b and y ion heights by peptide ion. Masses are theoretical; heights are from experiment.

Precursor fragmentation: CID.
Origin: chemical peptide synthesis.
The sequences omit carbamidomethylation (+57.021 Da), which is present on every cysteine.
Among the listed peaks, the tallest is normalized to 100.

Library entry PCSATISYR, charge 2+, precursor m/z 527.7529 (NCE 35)
175.119 / 2 <y1>
258.091 / 31 <b2>
320.177 / 1 <y5++>
338.182 / 4 <y2>
345.123 / 8 <b3>
399.211 / 3 <y7++>
416.160 / 13 <b4>
425.214 / 20 <y3>
479.227 / 15 <y8++>
517.208 / 4 <b5>
538.298 / 11 <y4>
630.292 / 5 <b6>
639.346 / 35 <y5>
710.383 / 20 <y6>
717.324 / 4 <b7>
797.415 / 100 <y7>
880.387 / 2 <b8>
957.446 / 22 <y8>

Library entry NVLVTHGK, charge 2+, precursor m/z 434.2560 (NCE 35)
147.113 / 1 <y1>
204.134 / 2 <y2>
214.119 / 24 <b2>
327.203 / 18 <b3>
341.193 / 2 <y3>
377.235 / 4 <y7++>
442.241 / 9 <y4>
527.319 / 1 <b5>
541.309 / 27 <y5>
654.393 / 100 <y6>
664.378 / 2 <b6>
721.399 / 1 <b7>
753.462 / 1 <y7>

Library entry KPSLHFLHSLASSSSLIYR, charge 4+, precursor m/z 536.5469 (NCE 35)
157.097 / 1 <b3++>
175.119 / 1 <y1>
226.137 / 1 <y3++>
226.155 / 1 <b2>
275.166 / 1 <b7+++>
282.679 / 1 <y4++>
313.187 / 1 <b3>
320.852 / 1 <b8+++>
326.195 / 2 <y5++>
338.182 / 7 <y2>
369.711 / 1 <y6++>
387.557 / 1 <b10+++>
411.236 / 2 <b11+++>
412.245 / 1 <b7++>
413.227 / 1 <y7++>
426.271 / 1 <b4>
440.247 / 2 <b12+++>
451.266 / 18 <y3>
456.743 / 1 <y8++>
469.258 / 3 <b13+++>
478.596 / 1 <y13+++>
480.774 / 1 <b8++>
492.261 / 8 <y9++>
498.268 / 3 <b14+++>
524.290 / 3 <b9++>
527.619 / 100 <y14+++>
563.330 / 1 <b5>
564.350 / 7 <y4>
573.306 / 1 <y15+++>
580.832 / 1 <b10++>
592.320 / 1 <y11++>
602.668 / 6 <b17+++>
611.000 / 2 <y16+++>
616.351 / 3 <b11++>
640.011 / 1 <y17+++>
651.382 / 4 <y5>
657.023 / 3 <b18+++>
659.867 / 3 <b12++>
660.849 / 2 <y12++>
672.362 / 1 <y18+++>
703.383 / 4 <b13++>
710.398 / 1 <b6>
717.391 / 1 <y13++>
738.414 / 3 <y6>
746.899 / 4 <b14++>
790.415 / 10 <b15++>
790.925 / 10 <y14++>
823.482 / 1 <b7>
825.446 / 1 <y7>
846.957 / 7 <b16++>
859.455 / 1 <y15++>
903.499 / 1 <b17++>
912.479 / 1 <y8>
915.997 / 1 <y16++>
959.513 / 1 <y17++>
960.541 / 1 <b8>
983.516 / 1 <y9>
1047.573 / 1 <b9>
1160.657 / 1 <b10>

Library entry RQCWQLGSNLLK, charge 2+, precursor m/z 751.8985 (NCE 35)
260.197 / 13 <y2>
285.167 / 3 <b2>
316.192 / 1 <y6++>
373.281 / 8 <y3>
436.713 / 3 <b6++>
436.764 / 3 <y8++>
445.198 / 8 <b3>
465.224 / 13 <b7++>
487.324 / 5 <y4>
508.740 / 5 <b8++>
565.762 / 14 <b9++>
574.356 / 7 <y5>
609.819 / 2 <y10++>
622.304 / 100 <b10++>
631.277 / 41 <b4>
631.377 / 41 <y6>
678.846 / 6 <b11++>
744.461 / 20 <y7>
759.336 / 33 <b5>
872.420 / 61 <b6>
872.520 / 61 <y8>
929.441 / 16 <b7>
1016.473 / 14 <b8>
1058.599 / 5 <y9>
1130.516 / 37 <b9>
1218.630 / 3 <y10>
1243.600 / 50 <b10>
1346.688 / 5 <y11>
1356.684 / 54 <b11>

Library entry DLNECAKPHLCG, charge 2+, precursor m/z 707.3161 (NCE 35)
229.118 / 4 <b2>
236.070 / 14 <y2>
343.161 / 7 <b3>
349.154 / 17 <y3>
356.184 / 1 <y6++>
416.187 / 1 <b7++>
471.718 / 4 <y8++>
472.204 / 16 <b4>
486.213 / 12 <y4>
533.243 / 33 <b9++>
536.239 / 9 <y9++>
583.266 / 100 <y5>
589.785 / 41 <b10++>
593.261 / 37 <y10++>
632.234 / 19 <b5>
649.803 / 52 <y11++>
669.800 / 85 <b11++>
711.361 / 10 <y6>
782.398 / 36 <y7>
831.367 / 8 <b7>
928.419 / 3 <b8>
942.428 / 49 <y8>
1065.478 / 32 <b9>
1071.471 / 18 <y9>
1178.562 / 25 <b10>
1185.514 / 8 <y10>
1298.598 / 1 <y11>